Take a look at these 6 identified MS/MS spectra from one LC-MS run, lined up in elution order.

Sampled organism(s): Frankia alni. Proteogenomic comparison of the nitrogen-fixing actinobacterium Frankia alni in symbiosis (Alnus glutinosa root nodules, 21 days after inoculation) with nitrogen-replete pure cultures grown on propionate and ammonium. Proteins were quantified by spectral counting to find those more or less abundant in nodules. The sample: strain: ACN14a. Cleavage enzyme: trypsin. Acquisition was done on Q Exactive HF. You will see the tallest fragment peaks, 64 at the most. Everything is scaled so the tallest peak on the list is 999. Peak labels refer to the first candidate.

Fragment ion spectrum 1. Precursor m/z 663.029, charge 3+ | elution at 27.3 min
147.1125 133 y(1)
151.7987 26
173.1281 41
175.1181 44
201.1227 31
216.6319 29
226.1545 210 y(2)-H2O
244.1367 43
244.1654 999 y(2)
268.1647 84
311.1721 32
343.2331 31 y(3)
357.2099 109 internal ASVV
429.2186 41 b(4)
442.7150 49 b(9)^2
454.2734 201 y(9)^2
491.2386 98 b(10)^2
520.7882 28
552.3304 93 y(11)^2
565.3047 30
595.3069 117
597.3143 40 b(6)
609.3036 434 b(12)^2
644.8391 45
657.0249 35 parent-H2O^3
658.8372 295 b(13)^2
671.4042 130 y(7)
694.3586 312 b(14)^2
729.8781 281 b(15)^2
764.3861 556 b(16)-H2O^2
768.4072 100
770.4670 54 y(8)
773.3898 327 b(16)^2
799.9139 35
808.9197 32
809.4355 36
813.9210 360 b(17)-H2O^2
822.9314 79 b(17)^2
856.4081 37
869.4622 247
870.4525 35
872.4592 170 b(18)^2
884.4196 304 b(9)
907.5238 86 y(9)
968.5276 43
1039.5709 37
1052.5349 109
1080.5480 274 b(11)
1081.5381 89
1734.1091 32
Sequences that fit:
  TGRNPATGEPVHVAASVVPK, probability 0.99
Explained intensity: 80%
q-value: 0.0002
Observed mass: 1986.065 Da

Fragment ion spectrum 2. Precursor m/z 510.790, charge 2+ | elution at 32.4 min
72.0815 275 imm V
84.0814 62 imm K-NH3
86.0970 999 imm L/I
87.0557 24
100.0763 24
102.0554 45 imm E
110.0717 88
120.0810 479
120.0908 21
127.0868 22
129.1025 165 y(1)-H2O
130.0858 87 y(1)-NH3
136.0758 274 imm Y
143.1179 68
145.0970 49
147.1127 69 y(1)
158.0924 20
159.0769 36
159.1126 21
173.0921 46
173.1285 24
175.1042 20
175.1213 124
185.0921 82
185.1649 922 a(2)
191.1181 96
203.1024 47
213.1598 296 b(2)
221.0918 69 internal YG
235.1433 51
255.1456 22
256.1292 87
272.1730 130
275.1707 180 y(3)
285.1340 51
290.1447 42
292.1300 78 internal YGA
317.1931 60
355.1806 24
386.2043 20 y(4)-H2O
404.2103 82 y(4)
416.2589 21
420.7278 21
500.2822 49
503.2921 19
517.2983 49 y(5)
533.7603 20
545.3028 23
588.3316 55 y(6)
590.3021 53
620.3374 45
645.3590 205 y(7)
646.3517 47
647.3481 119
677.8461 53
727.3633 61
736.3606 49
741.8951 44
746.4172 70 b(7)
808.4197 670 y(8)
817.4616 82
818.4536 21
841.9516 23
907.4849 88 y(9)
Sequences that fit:
  IVYGALEGAK, probability 0.99
Explained intensity: 66%
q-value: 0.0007
Observed mass: 1019.565 Da

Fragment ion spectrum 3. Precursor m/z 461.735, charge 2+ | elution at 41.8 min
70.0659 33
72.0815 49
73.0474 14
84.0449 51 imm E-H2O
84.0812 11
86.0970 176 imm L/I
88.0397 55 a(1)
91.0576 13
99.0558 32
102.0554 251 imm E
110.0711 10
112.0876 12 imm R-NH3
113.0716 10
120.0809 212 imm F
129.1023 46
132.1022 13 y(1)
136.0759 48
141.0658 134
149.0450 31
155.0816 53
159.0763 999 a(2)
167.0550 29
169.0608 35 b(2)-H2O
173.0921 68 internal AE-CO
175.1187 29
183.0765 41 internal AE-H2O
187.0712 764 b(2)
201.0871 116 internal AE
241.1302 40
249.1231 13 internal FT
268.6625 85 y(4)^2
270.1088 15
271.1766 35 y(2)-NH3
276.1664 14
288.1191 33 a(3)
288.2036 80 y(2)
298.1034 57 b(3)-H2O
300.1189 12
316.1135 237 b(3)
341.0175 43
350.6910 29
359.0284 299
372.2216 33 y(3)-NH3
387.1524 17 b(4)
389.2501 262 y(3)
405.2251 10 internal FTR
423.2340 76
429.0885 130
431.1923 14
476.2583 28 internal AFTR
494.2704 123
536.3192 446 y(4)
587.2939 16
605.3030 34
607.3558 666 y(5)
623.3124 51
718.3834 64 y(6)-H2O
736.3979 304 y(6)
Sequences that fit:
  DAEAFTRI, probability 0.99
Explained intensity: 78%
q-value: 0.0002
Observed mass: 921.455 Da

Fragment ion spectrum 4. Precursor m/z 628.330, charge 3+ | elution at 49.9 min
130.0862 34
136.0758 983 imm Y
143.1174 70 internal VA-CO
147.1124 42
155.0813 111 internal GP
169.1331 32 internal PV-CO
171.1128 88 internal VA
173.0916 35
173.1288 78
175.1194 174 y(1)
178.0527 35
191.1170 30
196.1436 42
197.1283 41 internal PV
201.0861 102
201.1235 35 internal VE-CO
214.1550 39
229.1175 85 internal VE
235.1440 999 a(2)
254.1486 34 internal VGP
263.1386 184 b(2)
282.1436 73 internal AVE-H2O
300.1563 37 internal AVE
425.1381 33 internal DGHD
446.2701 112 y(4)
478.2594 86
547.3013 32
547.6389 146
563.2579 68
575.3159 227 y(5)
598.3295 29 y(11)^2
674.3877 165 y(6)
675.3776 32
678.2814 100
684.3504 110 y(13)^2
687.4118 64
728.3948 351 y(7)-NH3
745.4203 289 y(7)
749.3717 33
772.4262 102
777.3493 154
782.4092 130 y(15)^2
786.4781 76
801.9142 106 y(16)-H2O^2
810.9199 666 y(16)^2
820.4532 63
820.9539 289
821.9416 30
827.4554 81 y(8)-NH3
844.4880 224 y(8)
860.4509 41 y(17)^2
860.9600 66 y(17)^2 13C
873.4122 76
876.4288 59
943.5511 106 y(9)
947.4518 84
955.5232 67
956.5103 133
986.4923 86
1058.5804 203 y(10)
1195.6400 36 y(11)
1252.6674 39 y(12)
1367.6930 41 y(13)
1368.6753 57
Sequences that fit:
  YVGPVDGHDVVAVESALR, probability 0.90
Explained intensity: 73%
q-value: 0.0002
Observed mass: 1881.968 Da

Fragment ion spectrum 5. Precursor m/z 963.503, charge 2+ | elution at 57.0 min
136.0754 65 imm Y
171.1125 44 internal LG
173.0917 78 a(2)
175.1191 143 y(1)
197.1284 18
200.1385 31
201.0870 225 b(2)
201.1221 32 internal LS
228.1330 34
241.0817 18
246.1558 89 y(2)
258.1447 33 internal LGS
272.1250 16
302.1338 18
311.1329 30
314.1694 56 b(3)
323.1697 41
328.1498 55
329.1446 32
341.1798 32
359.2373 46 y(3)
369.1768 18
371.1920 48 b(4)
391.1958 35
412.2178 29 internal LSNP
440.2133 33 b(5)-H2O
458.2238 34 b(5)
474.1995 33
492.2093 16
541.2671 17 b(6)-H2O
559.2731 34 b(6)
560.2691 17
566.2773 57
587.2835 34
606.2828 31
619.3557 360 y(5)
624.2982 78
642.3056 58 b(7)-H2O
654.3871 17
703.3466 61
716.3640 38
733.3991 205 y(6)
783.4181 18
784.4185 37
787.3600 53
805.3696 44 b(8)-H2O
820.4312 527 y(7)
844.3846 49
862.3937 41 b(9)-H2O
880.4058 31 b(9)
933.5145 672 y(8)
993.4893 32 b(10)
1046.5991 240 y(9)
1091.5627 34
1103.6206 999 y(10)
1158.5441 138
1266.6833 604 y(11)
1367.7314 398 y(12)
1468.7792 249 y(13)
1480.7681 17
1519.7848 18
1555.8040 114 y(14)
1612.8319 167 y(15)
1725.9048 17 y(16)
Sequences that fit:
  AELGSTTYGILSNPYLAR, probability 0.99
Explained intensity: 84%
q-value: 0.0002
Observed mass: 1924.991 Da

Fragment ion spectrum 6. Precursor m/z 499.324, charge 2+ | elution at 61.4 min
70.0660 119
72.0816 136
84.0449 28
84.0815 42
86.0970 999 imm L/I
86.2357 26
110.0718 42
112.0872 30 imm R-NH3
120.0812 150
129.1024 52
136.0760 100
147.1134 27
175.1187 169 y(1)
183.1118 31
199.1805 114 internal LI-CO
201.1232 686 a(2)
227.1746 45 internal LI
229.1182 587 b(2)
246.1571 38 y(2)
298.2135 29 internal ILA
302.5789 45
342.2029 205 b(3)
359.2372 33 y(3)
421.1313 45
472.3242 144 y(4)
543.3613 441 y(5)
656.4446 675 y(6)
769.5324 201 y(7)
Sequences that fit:
  DLILAIIAR, probability 0.99
Explained intensity: 84%
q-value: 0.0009
Observed mass: 996.633 Da